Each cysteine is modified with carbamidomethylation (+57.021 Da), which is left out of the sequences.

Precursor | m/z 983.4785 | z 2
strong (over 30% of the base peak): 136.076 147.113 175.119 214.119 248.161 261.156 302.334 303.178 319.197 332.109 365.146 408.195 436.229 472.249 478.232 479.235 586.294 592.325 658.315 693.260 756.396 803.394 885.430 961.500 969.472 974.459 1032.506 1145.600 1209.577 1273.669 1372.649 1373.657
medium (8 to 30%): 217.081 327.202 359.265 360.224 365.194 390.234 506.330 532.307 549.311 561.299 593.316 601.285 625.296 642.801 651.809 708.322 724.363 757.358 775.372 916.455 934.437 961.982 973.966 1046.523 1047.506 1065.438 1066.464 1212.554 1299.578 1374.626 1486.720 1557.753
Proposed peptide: SAEEEFKIFEAVPADQR
Confidence in the match: 99%
Mass error: -2.8 ppm; Intensity explained: 24%; Bonds covered: 8 of 16; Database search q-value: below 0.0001; Stretches of unproven order: S1-F6, A11-V12, P13-D15
Annotated peaks:
- y1, 175.119
- y2, 303.178
- y5, 586.294
- y7, 756.396
- y8, 885.430
- y9, 1032.506
- y10, 1145.600
- y11, 1273.669
- b6, 693.260
- b8, 934.437
- b8-H2O, 916.455
- prec-H2O^2, 974.459

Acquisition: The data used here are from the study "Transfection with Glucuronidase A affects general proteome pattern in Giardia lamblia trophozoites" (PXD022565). Biological source: Giardia duodenalis assemblage B. The sample: strain: WBC6; material: trophozoites; genotype: wild type (untransfected); medium: modified TYI-S-33. Cleavage enzyme: trypsin. Instrument and fragmentation method: Q Exactive HF, HCD.